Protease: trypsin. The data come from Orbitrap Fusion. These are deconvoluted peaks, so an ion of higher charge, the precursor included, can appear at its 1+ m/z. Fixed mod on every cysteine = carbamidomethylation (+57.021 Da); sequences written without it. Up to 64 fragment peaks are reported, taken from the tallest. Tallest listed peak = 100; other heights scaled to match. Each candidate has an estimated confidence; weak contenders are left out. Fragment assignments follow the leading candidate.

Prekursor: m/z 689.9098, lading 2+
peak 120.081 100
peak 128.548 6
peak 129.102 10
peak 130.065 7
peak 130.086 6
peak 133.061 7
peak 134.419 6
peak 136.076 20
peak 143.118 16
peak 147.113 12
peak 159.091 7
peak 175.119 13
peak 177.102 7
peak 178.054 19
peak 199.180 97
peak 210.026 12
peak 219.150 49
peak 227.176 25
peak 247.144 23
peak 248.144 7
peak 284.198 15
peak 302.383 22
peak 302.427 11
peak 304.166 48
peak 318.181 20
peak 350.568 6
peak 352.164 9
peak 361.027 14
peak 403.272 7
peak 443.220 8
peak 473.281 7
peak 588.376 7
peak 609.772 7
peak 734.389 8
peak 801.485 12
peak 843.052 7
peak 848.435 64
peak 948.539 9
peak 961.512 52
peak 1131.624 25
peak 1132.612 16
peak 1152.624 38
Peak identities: [(147.113, "y1 +K"), (588.376, "y5"), (801.485, "y7 +VN"), (227.176, "b2 +LI"), (284.198, "b3 +G"), (129.102, "y1-H2O"), (130.086, "y1-NH3"), (199.180, "a2"), (318.181, "int IGF"), (352.164, "int GFF"), (120.081, "imm(F)")]
Putative peptide: LIGFFVNTQVLK
Reliability: confident
Close rivals: -
Mods: none | Chemical formula: C67H107N15O16 | Calculated monoisotopic mass: 1377.8020 Da | Share of listed intensity explained: 36% | Bonds covered: 5 of 11 | Observed mass: 1377.805 Da | Stretches of unproven order: V6-N7, T8-L11